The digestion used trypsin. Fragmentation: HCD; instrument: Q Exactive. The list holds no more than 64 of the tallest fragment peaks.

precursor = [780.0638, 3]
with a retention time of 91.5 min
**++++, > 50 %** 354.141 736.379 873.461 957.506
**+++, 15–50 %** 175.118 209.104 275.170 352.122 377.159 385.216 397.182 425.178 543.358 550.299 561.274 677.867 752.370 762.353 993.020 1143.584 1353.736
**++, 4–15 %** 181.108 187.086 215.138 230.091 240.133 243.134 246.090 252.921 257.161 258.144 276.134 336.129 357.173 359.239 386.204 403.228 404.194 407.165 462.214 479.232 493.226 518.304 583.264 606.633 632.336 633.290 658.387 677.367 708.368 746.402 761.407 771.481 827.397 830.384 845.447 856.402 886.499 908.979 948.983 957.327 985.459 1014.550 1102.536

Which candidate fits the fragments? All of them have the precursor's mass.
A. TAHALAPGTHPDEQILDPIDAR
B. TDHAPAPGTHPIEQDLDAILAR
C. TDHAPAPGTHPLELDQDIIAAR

It is B, TDHAPAPGTHPIEQDLDAILAR. b and y ions with a match: 2 for A, 18 for B and 15 for C.

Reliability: 99%
Assigned peaks: 175.118: y(1); 181.108: internal HA-CO; 209.104: internal HA; 215.138: internal IE-CO; 240.133: internal APA; 243.134: internal IE; 336.129: b(3)-H2O; 354.141: b(3); 357.173: internal QDL; 359.239: y(3); 397.182: a(4); 407.165: b(4)-H2O; 425.178: b(4); 493.226: b(10)²⁺; 543.358: y(5); 561.274: internal PAPGTH; 658.387: y(6); 677.367: y(12)²⁺; 677.867: y(12)²⁺ 13C; 771.481: y(7); 830.384: b(9)-H2O; 873.461: y(16)²⁺; 886.499: y(8); 908.979: y(17)²⁺; 948.983: y(18)-NH3²⁺; 957.506: y(18)²⁺; 985.459: b(10); 993.020: y(19)²⁺; 1014.550: y(9); 1143.584: y(10); 1353.736: y(12)